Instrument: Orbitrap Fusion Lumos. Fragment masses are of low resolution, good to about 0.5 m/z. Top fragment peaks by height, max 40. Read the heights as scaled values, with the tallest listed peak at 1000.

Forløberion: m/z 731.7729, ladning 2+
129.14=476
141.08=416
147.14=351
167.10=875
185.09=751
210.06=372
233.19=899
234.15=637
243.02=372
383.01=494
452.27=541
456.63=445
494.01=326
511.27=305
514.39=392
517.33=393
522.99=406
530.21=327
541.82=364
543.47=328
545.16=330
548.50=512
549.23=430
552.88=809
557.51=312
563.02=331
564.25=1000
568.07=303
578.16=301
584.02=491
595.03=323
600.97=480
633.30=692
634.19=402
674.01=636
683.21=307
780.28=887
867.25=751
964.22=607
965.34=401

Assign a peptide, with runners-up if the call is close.
EMAS[Phospho]PSSESNESK
Certainty: 98%

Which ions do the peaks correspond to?
129.14 (y1-H2O); 147.14 (y1); 233.19 (a2); 243.02 (b2-H2O); 564.25 (y5); 578.16 (b5-H2O); 780.28 (y7); 867.25 (y8); 964.22 (y9); 965.34 (y9 M+1)

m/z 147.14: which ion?
m/z 147.14 is identified as y1, representing the last residue (K), charge 1+.

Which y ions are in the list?
y1, y5, y7, y8 and y9.

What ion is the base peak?
Assignment for m/z 564.25: y5, i.e. the last 5 residues (SNESK), charge 1+.